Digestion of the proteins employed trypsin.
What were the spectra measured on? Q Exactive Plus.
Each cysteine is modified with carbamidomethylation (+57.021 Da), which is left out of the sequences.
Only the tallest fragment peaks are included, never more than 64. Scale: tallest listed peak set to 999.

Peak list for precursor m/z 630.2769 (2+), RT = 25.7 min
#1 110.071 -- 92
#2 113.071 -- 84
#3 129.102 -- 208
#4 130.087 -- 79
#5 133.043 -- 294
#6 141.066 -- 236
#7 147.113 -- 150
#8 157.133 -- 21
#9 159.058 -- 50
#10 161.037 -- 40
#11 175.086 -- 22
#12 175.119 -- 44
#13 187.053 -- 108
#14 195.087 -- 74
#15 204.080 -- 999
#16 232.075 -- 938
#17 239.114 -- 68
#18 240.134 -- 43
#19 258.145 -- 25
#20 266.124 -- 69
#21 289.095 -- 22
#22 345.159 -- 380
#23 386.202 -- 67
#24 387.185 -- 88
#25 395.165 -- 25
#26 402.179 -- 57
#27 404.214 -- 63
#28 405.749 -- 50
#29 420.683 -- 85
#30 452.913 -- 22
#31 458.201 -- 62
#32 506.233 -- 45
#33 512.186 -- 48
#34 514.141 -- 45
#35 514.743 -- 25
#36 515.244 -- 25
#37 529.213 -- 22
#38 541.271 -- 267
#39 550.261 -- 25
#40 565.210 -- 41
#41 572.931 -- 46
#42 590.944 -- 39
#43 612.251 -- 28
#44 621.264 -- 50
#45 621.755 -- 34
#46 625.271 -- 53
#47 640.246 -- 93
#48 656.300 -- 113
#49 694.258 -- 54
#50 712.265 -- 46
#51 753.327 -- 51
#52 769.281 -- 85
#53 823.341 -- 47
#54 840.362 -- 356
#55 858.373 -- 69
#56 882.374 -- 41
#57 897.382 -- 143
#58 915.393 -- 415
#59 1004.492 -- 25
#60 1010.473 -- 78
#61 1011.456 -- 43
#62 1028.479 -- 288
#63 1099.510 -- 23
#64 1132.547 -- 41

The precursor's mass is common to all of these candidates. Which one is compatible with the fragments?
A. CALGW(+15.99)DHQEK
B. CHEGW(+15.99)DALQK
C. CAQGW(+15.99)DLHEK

A

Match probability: 90%
Fragment ions: imm(H) = 110.071, y1-H2O+ = 129.102, y1-NH3+ = 130.087, a1+ = 133.043, y1+ = 147.113, a2+ = 204.080, b2+ = 232.075, y2-H2O+ = 258.145, internal HQ = 266.124, b3+ = 345.159, y3-H2O+ = 386.202, y3-NH3+ = 387.185, internal HQE = 395.165, b4+ = 402.179, y3+ = 404.214, y6-H2O++ = 420.683, y7++ = 458.201, y8-NH3++ = 506.233, internal GW(+15.99)DH = 512.186, y8++ = 514.743, y8++ isotope = 515.244, y4+ = 541.271, y9++ = 550.261, y5+ = 656.300, y6-H2O+ = 840.362, y6+ = 858.373, y7-H2O+ = 897.382, y7+ = 915.393, y8-H2O+ = 1010.473, y8-NH3+ = 1011.456, y8+ = 1028.479, y9+ = 1099.510